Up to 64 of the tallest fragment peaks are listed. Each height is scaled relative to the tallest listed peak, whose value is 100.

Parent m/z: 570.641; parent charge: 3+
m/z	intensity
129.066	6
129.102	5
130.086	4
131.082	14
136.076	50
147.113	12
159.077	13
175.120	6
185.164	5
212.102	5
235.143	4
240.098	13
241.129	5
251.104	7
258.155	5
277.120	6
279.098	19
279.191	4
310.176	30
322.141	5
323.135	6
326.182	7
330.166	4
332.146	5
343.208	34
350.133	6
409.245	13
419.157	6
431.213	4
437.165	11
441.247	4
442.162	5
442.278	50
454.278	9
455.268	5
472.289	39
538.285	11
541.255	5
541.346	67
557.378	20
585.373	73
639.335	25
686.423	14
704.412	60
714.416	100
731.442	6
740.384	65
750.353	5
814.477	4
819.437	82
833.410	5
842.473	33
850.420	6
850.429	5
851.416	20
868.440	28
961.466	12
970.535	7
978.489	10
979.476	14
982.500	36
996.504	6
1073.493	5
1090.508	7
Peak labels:
- 147.11: y1
- 310.18: y2
- 409.25: y3
- 538.29: y4
- 639.34: y5
- 740.38: y6
- 868.44: y7
- 996.50: y8
- 258.16: b2
- 472.29: b4
- 585.37: b5
- 714.42: b6
- 842.47: b7
- 970.54: b8
- 129.10: y1-H2O
- 130.09: y1-NH3
- 850.43: y7-H2O
- 851.42: y7-NH3
- 978.49: y8-H2O
- 979.48: y8-NH3
- 241.13: b2-NH3
- 454.28: b4-H2O
- 557.38: a5
- 686.42: a6
- 814.48: a7
- 330.17: internal TEV
- 332.15: internal TTE
- 431.21: internal TTEV
- 136.08: imm. Y
Ranking:
* TRLTLEQQTTEVYK (prob. 99%)
Mods: none
Calculated mass: 1708.8996 Da
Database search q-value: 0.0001
From protein: Eukaryotic translation initiation factor 5B isoform X1 (LOC113501087, A0A7E5WB13)
Location: 178-191
Taxon: Trichoplusia ni
Precursor neutral mass: 1708.901 Da

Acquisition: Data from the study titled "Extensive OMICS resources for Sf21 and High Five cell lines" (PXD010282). The study's record names Spodoptera frugiperda and Trichoplusia ni. Sample conditions: strain: High Five; material: cells; extract: tryptic peptides, high pH reversed-phase prefractionated; method: MaxQuant Andromeda peak list, HCD FTMS. Peptides were produced with trypsin as the protease. Charge deconvolution was applied to those fragments whose charge was readable.